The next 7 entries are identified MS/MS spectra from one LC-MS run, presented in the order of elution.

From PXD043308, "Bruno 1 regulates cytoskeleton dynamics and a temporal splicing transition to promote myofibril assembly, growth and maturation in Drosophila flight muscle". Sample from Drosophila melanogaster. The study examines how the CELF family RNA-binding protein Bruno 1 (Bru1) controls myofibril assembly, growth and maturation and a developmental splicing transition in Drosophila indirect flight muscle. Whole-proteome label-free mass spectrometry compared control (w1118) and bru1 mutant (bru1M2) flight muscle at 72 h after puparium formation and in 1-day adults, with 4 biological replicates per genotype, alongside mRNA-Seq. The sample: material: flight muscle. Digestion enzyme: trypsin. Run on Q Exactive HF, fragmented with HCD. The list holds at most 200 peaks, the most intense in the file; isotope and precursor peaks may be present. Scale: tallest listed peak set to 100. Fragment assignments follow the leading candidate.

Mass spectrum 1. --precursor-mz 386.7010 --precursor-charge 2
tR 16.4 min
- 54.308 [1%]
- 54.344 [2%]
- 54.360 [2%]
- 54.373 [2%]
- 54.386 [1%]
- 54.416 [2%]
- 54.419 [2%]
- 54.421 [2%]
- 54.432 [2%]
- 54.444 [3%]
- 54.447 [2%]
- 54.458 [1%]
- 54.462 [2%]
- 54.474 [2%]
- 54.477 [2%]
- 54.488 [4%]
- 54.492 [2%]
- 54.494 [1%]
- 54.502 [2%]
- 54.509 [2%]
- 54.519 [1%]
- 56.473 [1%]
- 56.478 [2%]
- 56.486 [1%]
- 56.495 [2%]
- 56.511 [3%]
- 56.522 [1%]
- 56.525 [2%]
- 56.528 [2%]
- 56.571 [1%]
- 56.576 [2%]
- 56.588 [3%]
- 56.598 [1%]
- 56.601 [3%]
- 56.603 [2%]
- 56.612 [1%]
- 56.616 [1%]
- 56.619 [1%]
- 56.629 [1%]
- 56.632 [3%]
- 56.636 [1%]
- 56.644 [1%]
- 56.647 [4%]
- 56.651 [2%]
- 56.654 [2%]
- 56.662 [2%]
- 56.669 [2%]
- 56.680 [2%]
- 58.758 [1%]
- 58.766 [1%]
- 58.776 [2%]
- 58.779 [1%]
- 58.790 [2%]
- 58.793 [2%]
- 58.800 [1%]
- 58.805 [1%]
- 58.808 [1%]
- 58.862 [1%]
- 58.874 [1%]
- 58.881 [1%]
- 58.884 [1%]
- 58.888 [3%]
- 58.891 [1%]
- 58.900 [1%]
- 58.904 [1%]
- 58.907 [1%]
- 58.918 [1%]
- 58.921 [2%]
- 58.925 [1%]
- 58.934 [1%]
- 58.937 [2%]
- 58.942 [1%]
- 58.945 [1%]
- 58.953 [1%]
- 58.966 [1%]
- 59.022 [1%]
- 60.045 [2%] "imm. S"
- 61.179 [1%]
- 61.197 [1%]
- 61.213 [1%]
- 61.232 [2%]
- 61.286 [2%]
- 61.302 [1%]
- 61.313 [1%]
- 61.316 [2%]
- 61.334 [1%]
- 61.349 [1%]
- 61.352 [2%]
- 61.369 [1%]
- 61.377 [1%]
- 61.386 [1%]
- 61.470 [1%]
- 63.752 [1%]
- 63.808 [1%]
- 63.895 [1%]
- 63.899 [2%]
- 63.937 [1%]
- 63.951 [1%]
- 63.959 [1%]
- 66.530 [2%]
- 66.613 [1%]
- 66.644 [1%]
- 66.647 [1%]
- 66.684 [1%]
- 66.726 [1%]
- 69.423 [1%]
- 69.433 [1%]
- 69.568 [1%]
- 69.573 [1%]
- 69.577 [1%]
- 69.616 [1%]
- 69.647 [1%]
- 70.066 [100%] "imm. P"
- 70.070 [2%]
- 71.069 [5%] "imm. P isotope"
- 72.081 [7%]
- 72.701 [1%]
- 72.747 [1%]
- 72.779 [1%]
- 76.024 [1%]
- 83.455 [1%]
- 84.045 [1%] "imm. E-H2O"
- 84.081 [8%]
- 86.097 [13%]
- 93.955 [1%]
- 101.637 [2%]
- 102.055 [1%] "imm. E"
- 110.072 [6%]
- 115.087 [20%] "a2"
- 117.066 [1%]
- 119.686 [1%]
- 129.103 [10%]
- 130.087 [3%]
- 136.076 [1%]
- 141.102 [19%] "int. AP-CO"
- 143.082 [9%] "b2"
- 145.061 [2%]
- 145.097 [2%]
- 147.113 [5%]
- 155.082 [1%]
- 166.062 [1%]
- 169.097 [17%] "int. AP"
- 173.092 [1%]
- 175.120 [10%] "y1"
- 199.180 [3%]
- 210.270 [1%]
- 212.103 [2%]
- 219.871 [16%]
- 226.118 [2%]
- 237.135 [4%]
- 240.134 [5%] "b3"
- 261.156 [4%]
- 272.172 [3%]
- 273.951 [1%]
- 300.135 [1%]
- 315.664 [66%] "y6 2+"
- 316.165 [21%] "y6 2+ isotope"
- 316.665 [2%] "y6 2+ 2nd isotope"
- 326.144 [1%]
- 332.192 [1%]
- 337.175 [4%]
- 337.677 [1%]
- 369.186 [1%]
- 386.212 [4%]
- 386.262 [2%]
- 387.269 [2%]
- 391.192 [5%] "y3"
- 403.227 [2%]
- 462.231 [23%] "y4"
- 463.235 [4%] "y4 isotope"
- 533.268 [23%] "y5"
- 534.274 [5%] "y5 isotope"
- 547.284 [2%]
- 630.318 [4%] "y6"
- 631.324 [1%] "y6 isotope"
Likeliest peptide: AAPAASER (confidence 0.98)
Source protein: Eukaryotic translation initiation factor 3 subunit A (eIF3a, Q9VN25)
Species: Drosophila melanogaster
Order not fixed by the main ion series: S6-E7

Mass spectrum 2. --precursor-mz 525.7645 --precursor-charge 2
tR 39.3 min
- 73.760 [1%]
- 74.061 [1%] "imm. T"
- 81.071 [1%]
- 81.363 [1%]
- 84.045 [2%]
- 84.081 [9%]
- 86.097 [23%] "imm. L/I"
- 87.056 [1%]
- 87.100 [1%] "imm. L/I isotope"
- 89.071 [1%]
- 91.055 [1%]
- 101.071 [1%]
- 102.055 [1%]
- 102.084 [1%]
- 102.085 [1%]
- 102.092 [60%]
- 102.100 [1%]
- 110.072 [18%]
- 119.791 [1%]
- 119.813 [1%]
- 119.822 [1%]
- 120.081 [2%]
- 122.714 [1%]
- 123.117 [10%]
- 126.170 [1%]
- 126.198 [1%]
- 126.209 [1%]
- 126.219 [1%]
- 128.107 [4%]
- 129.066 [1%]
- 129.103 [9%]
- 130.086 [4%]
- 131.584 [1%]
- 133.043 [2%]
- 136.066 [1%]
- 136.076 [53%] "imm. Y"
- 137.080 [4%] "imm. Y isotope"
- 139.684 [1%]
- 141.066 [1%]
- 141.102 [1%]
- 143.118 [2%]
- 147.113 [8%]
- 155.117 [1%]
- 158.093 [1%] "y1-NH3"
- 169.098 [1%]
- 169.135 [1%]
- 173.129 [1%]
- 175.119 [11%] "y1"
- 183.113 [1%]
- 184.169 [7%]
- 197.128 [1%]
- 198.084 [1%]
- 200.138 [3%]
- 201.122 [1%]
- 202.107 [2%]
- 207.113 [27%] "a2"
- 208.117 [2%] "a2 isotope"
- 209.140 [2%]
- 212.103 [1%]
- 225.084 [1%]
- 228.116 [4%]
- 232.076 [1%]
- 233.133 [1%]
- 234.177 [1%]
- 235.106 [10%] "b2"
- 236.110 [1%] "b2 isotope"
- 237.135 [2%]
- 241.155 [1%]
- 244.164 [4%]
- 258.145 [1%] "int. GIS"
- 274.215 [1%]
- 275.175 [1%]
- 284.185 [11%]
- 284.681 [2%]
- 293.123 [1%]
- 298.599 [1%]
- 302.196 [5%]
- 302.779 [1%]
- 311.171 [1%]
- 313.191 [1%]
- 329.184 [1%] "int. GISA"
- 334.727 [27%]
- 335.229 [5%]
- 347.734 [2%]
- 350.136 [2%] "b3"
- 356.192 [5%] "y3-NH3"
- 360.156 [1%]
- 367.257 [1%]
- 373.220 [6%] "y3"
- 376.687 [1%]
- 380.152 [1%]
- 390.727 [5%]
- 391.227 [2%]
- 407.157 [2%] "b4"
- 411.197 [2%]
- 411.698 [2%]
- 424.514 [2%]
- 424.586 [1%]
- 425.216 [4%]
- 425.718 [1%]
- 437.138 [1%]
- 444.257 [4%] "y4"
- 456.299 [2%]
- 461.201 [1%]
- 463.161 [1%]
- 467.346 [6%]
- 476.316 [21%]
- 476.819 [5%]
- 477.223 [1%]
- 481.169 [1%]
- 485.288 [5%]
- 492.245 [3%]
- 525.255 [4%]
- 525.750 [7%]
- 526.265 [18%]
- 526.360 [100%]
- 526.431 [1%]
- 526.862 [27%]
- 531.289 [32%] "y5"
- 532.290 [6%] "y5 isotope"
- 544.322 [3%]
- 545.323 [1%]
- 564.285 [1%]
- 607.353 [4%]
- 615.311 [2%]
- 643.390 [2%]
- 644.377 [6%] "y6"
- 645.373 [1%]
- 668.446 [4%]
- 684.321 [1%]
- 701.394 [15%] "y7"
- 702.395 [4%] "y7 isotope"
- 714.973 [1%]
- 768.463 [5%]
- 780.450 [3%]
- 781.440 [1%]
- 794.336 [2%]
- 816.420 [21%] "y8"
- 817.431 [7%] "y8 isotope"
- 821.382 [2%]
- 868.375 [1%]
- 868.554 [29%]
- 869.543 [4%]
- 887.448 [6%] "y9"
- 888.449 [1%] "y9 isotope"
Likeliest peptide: YADGISAPTR (confidence 0.99)
Order not fixed by the main ion series: P8-T9

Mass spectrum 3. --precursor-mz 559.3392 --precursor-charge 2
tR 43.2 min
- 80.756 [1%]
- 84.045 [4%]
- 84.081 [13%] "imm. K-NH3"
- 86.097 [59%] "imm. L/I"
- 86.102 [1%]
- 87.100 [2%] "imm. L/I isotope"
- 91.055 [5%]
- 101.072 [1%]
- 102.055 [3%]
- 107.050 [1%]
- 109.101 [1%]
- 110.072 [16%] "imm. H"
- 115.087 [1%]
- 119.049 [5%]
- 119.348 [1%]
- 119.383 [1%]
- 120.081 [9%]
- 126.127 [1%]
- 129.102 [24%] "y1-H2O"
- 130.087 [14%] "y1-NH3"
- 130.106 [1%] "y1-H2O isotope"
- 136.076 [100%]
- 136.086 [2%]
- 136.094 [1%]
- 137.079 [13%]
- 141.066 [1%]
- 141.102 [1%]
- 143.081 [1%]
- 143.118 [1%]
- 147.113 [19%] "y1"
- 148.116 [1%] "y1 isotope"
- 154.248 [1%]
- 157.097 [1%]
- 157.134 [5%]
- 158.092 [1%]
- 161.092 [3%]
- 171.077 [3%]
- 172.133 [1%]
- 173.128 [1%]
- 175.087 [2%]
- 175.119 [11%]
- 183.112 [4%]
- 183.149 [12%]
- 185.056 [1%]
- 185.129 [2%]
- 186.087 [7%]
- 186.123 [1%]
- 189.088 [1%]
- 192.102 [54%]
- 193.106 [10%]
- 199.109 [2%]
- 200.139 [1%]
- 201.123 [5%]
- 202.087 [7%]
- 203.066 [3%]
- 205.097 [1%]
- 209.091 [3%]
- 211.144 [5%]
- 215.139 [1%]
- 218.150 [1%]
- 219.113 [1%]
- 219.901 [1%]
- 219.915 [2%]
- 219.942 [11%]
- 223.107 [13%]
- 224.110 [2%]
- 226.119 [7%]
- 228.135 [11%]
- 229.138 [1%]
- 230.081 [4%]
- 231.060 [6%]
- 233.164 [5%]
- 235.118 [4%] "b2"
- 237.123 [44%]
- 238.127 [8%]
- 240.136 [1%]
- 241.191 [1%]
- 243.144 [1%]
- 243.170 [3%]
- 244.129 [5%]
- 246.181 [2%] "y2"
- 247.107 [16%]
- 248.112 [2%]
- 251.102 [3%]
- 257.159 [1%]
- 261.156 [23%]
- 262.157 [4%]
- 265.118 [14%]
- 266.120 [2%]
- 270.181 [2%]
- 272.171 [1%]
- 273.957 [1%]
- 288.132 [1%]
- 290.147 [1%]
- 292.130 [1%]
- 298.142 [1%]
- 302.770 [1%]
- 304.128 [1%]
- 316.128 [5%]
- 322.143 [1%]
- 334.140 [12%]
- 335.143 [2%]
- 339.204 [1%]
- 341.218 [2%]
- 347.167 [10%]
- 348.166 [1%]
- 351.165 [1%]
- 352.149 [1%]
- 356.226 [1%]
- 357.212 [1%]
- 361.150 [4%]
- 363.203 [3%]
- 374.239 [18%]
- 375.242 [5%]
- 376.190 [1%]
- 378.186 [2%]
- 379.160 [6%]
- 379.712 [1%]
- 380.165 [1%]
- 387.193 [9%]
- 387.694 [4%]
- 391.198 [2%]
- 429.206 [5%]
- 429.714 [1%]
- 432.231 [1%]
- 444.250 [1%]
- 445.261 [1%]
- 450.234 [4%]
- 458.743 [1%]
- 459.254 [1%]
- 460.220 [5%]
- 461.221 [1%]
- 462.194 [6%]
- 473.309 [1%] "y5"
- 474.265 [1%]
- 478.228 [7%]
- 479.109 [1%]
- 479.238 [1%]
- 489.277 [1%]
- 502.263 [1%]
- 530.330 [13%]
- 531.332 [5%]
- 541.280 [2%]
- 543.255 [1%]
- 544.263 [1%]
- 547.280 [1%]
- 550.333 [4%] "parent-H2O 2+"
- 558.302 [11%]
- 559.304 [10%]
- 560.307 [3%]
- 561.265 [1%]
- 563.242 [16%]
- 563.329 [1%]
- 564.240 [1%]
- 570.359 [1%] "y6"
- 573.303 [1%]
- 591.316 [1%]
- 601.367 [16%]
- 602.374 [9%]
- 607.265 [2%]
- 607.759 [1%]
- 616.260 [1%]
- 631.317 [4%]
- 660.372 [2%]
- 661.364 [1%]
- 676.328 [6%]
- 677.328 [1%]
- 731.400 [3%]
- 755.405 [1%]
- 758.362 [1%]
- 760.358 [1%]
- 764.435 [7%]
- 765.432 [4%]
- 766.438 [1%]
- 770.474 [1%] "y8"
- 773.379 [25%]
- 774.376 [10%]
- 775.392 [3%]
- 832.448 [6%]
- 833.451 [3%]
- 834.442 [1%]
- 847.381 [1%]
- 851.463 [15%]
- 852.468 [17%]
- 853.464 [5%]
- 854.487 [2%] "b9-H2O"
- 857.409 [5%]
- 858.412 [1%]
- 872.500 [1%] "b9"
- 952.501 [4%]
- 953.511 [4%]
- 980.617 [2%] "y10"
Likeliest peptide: HPLISPGAVVK (confidence 0.90)
Order not fixed by the main ion series: I4-S5, G7-V9
Further peaks fit a co-eluting peptide: YTSYAGVINK/2 at m/z 558.29, with 261.156 is y2, 265.118 is b2, 352.149 is b3, 374.239 is y3, 530.330 is y5, 601.367 is y6, 851.463 is y8

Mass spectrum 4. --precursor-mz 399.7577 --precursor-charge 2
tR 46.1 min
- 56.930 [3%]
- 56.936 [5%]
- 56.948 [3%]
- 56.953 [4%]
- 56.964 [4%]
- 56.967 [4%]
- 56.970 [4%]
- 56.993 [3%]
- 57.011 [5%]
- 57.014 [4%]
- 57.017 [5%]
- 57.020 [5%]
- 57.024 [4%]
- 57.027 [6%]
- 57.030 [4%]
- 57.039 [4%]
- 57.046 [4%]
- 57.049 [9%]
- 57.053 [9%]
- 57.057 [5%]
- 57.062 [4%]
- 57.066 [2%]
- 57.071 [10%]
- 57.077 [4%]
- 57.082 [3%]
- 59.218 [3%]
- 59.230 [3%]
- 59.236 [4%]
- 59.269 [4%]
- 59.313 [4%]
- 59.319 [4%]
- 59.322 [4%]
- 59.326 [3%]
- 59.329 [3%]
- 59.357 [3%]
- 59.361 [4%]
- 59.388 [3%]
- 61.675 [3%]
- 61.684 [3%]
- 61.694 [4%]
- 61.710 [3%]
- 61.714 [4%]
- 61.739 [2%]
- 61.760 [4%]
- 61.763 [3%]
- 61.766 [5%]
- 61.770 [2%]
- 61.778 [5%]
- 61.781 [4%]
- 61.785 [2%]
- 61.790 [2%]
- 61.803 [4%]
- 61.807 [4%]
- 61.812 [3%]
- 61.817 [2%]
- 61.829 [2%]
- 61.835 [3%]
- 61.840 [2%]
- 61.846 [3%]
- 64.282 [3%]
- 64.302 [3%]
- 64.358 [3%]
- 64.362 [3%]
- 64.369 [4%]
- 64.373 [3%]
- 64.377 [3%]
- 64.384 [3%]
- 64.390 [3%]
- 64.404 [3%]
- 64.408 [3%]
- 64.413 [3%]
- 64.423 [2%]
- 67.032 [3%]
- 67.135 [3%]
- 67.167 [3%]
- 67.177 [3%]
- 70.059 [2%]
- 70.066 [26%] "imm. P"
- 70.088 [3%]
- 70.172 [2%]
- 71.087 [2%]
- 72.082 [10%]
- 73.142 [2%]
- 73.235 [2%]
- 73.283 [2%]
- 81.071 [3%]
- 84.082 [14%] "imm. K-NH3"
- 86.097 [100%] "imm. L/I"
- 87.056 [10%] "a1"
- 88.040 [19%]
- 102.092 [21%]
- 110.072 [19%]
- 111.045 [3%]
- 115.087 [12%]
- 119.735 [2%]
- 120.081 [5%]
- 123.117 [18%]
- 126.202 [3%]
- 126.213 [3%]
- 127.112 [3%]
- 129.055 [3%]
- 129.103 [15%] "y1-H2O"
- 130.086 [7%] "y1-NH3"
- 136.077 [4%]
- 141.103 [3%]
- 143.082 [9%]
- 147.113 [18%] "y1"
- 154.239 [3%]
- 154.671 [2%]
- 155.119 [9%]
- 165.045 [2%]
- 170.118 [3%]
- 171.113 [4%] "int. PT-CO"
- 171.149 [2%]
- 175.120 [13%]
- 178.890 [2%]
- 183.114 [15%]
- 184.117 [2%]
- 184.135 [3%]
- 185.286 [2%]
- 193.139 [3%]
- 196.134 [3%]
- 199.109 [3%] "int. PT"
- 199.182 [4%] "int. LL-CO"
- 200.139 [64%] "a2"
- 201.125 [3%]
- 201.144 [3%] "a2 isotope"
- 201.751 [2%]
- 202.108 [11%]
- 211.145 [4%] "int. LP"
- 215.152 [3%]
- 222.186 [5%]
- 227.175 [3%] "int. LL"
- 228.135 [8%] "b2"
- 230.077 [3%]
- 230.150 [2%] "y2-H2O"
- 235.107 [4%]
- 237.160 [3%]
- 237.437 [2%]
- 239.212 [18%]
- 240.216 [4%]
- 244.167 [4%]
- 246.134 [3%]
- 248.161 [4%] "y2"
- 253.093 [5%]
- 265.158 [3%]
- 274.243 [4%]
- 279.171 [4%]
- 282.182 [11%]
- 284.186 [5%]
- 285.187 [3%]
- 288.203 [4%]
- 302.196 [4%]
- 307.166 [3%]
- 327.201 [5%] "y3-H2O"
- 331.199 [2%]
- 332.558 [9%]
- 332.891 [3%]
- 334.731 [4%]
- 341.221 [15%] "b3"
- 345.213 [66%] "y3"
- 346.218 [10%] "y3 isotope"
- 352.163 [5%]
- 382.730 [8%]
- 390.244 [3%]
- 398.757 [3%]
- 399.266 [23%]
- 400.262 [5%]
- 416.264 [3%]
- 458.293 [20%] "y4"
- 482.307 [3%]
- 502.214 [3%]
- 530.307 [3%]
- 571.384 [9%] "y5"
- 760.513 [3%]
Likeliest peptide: NLLLPTK (confidence 0.99)
Order not fixed by the main ion series: N1-L2

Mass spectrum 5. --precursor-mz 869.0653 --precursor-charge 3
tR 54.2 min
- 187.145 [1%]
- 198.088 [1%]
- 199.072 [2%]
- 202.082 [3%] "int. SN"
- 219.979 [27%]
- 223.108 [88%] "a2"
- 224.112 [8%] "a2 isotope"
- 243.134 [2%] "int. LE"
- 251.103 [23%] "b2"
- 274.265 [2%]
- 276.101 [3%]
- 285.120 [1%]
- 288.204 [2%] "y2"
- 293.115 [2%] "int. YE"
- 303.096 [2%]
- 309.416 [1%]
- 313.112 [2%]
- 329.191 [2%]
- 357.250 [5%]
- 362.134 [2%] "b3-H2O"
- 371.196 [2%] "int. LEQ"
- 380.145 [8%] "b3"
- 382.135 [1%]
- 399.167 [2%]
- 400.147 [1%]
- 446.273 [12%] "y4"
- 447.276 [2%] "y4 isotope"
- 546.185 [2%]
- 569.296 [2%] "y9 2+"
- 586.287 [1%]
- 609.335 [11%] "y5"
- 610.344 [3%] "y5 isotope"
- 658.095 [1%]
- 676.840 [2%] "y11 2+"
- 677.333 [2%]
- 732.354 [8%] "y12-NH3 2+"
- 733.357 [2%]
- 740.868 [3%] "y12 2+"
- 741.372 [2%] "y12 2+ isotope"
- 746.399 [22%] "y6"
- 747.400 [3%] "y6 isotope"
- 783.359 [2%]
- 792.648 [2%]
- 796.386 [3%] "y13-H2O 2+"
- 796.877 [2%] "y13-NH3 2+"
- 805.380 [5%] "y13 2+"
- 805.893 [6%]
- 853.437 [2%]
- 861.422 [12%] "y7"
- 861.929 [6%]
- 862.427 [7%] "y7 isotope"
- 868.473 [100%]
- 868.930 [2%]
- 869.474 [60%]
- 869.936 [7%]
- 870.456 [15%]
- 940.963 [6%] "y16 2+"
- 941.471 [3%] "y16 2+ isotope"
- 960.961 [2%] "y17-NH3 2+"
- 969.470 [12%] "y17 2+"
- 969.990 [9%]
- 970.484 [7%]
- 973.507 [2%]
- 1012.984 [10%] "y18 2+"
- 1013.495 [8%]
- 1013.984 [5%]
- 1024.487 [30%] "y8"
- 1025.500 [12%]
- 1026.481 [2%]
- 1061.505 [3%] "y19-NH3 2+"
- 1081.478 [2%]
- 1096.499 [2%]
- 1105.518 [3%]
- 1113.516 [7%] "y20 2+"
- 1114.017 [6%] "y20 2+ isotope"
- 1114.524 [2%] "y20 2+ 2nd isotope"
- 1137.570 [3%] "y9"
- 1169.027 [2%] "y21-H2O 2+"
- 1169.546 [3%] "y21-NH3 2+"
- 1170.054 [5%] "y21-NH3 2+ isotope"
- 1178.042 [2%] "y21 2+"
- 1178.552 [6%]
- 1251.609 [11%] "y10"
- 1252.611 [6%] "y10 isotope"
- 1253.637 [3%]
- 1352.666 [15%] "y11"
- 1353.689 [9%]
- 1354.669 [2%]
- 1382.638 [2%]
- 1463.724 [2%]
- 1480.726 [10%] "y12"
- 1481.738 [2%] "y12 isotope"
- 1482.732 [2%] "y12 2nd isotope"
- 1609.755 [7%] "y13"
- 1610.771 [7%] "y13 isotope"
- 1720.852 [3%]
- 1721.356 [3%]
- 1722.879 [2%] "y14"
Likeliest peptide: SYESNSGGTLEQTNIYDHYGTLR (confidence 0.99)
Source protein: Protein Vago (Vago, Q9VZ35)
Species: Drosophila melanogaster
Order not fixed by the main ion series: S1-Y2, S4-N5, G8-T9, G20-T21, L22-R23

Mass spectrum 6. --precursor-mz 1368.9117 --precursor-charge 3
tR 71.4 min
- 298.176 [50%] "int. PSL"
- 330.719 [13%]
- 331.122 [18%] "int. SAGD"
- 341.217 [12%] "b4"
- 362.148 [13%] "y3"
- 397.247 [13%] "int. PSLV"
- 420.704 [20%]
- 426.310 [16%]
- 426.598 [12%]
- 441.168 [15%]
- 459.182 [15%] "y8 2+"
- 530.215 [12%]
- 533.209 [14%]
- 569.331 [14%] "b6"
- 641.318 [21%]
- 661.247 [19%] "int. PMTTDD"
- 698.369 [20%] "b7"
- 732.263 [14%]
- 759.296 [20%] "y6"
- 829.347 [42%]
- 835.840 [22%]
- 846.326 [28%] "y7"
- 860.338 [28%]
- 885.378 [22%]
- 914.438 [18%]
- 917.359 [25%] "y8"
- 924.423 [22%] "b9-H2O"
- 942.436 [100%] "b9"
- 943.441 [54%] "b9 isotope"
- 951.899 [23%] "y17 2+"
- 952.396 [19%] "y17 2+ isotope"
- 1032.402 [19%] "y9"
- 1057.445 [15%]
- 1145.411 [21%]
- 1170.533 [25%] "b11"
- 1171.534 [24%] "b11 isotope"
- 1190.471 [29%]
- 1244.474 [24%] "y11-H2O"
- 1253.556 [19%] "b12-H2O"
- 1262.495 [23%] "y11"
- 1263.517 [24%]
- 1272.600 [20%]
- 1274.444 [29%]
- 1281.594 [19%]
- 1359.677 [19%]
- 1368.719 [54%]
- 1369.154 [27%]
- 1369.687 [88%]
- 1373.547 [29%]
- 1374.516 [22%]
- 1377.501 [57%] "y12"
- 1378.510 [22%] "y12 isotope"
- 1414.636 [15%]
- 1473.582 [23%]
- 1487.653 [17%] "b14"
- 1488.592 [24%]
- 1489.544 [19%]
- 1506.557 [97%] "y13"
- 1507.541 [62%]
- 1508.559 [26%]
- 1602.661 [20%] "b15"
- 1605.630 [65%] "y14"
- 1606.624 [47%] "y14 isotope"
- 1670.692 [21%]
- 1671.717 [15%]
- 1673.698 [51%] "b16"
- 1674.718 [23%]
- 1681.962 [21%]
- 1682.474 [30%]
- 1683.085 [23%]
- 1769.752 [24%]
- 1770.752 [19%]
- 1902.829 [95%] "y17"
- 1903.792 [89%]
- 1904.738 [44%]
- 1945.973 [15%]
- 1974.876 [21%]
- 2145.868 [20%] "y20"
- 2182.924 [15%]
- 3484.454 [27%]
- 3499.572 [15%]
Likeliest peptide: LGLGIDEDEPMTTDDAQSAGDAPSLVEDTEDASHMEEVD (confidence 0.90)
Source protein: Heat shock protein 83 (Hsp83, P02828)
Species: Drosophila melanogaster
Order not fixed by the main ion series: L1-G4, I5-D6, D8-E9, P10-M11, T12-D14, Q17-A19, G20-A22, P23-L25, T29-E30, H34-E36, E37-D39

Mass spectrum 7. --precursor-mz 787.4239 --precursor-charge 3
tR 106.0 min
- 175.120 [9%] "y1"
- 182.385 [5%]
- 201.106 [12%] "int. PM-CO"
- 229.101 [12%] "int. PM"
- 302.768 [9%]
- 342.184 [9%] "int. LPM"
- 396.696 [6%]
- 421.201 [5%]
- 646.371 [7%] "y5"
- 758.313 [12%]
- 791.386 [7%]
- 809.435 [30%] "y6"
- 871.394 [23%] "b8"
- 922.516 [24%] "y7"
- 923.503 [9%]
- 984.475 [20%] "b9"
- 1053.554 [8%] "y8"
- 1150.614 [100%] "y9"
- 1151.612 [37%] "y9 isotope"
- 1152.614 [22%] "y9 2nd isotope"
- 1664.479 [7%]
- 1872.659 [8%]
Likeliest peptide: TPLNEAMNLLLPMIYQLMVR (confidence 0.90)
Source protein: GH01576p (msk, Q86NK4)
Species: Drosophila melanogaster
Order not fixed by the main ion series: T1-N8, Q16-V19